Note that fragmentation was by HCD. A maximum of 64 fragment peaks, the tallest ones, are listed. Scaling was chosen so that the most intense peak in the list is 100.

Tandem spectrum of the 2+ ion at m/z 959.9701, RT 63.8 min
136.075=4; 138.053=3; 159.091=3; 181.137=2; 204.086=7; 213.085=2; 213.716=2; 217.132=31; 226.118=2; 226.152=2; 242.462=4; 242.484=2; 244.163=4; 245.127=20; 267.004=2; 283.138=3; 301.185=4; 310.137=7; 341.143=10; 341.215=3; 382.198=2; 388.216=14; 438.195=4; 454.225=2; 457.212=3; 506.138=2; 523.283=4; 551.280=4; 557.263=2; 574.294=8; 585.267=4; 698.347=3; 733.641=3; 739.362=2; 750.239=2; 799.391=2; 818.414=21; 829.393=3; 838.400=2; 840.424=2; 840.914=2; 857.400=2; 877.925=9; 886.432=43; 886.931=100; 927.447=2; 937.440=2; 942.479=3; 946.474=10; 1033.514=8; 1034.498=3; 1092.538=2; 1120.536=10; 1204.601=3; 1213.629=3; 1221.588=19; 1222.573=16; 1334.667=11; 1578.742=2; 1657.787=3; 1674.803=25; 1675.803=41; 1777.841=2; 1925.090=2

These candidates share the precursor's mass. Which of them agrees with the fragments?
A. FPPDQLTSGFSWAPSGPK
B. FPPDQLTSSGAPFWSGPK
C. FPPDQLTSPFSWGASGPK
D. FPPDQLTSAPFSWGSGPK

It is B, FPPDQLTSSGAPFWSGPK. Matched b and y ions by option: 15 for A, 17 for B, 15 for C and 15 for D.

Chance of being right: 99%
Peak labels: b8 886.432 | y16 13C 1675.803 | a2 217.132 | y16 1674.803 | y7 818.414 | b2 245.127 | y12 1221.588 | y4 388.216 | y13 1334.667 | y11 1120.536 | internal PDQ 341.143 | y9 946.474 | y17-NH3 2+ 877.925 | y10 1033.514 | y5 574.294 | internal PPD 310.137 | internal PPDQL 551.280 | y3 301.185 | internal PPDQ 438.195 | b5 585.267 | y2 244.163 | Imm-W 159.091 | y16-NH3 2+ 829.393 | b6 698.347 | b16-H2O 1657.787 | b4 457.212 | b7 799.391 | internal PD 213.085 | internal PDQL 454.225 | y2-H2O 226.152 | y5-NH3 557.263 | internal GAP 226.118